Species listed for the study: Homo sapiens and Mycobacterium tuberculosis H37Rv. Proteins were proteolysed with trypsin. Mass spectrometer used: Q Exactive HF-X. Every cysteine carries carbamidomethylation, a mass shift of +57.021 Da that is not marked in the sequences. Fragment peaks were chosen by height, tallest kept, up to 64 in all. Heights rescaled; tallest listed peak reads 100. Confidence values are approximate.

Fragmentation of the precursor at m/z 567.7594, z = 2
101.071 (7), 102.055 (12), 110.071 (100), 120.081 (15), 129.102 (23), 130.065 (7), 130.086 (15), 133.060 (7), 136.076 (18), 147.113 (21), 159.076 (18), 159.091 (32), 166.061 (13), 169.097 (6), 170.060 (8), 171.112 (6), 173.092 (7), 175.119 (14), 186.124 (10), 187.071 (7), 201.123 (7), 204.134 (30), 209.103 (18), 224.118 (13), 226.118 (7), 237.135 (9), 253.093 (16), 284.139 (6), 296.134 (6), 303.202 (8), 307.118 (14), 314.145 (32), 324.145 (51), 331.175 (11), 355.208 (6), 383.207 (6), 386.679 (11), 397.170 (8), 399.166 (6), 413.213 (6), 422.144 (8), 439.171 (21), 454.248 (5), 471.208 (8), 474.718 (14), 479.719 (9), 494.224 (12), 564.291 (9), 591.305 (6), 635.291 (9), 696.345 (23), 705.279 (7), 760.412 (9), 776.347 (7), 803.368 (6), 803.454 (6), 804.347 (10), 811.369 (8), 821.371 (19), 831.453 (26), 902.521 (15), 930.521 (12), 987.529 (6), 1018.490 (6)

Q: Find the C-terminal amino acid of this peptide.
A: Serine (S).

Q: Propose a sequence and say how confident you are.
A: WHDPWVHAS (confidence 99%)

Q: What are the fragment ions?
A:
m/z 110.071: imm(H)
m/z 324.145: b2
m/z 159.091: imm(W)
m/z 314.145: y3
m/z 696.345: y6
m/z 439.171: b3
m/z 821.371: b6
m/z 159.076: y2-H2O
m/z 474.718: y8²⁺
m/z 479.719: b7²⁺
m/z 811.369: y7
m/z 591.305: int(PWVHA)
m/z 383.207: int(PWV)
m/z 413.213: y4
m/z 296.134: y3-H2O
m/z 399.166: int(DPW)

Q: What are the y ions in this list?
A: y3, y4, y6, y7 and y8.

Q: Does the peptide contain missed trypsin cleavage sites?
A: Zero.

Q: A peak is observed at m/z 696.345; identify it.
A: The signal at m/z 696.345 is annotated y6: the last 6 residues (PWVHAS), charge 1+.